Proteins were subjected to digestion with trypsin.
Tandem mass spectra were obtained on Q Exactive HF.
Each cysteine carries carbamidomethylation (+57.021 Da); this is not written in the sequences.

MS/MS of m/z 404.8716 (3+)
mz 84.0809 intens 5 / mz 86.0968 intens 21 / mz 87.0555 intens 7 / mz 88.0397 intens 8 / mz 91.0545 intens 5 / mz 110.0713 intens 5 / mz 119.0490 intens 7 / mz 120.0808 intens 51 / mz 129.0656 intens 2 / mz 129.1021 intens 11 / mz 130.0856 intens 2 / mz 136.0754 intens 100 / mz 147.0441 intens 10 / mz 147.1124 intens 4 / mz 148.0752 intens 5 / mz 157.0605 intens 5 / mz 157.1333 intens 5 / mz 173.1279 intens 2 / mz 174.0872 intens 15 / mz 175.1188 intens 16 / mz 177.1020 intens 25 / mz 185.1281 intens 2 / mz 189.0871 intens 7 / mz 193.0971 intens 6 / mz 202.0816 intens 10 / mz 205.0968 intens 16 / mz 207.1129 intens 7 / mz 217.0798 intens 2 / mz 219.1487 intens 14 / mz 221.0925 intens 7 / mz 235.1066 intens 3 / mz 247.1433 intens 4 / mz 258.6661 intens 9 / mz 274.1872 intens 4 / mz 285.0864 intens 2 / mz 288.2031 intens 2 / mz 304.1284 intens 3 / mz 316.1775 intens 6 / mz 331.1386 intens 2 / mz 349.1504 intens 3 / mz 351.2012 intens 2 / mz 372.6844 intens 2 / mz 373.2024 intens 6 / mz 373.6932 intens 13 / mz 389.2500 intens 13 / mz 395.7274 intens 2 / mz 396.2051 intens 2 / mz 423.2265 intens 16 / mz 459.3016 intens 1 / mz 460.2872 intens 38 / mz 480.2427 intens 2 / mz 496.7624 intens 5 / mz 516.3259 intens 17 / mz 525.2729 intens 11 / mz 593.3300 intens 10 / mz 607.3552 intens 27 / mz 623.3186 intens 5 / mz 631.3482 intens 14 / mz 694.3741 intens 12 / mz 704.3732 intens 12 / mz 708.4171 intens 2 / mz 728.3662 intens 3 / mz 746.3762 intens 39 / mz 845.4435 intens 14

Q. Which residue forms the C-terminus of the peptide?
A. Arginine, symbol R.

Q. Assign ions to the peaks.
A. 175.1188 [y1]; 274.1872 [y2]; 459.3016 [y4]; 516.3259 [y5]; 258.6661 [y5 2+]; 631.3482 [y6]; 316.1775 [y6 2+]; 746.3762 [y7]; 373.6932 [y7 2+]; 845.4435 [y8]; 423.2265 [y8 2+]; 496.7624 [y9 2+]; 525.2729 [y10 2+]; 221.0925 [b2]; 728.3662 [y7-H2O]; 193.0971 [a2]; 177.1020 [internal-GF-CO]; 205.0968 [internal-GF]; 219.1487 [internal-FV-CO]; 247.1433 [internal-FV]; 84.0809 [Imm-K-NH3]; 88.0397 [Imm-D]; 120.0808 [Imm-F]; 136.0754 [Imm-Y]

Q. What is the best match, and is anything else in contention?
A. YGFVDDGGKVR
Confidence: very high
Probably mixed in: NSFATLR (2+), giving 202.0816 [b2]; 288.2031 [y2]; 349.1504 [b3]; 389.2500 [y3]; 460.2872 [y4]; 607.3552 [y5]